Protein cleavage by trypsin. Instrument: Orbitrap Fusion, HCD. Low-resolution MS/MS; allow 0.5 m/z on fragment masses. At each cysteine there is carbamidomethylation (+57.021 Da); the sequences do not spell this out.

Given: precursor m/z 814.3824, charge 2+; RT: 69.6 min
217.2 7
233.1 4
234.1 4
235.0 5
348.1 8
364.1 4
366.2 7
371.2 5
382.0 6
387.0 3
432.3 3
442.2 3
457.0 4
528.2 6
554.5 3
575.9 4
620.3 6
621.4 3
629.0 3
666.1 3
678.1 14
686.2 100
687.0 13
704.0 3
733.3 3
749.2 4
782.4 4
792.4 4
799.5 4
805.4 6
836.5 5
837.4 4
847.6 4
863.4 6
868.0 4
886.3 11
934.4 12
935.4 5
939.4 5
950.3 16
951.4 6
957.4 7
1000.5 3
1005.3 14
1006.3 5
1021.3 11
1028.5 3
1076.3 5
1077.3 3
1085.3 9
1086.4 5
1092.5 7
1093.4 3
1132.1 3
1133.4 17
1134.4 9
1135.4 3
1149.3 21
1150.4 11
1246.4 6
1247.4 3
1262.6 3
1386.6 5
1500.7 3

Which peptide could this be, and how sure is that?
FSMIGAASNAGGEM[Oxidation]LR
Assignment confidence: confident

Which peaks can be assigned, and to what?
217.2 b2-18; 235.0 b2; 348.1 b3-18; 366.2 b3; 432.3 y8(2+); 678.1 y6 or b7; 749.2 y7; 805.4 precursor-18(2+); 863.4 y8; 950.3 y9 or b10; 1021.3 y10; 1092.5 y11; 1093.4 y11+i; 1149.3 y12; 1150.4 y12+i; 1262.6 y13

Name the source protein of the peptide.
N-acetyl-gamma-glutamyl-phosphate reductase (argC, D6GTX7), residues 4 to 19.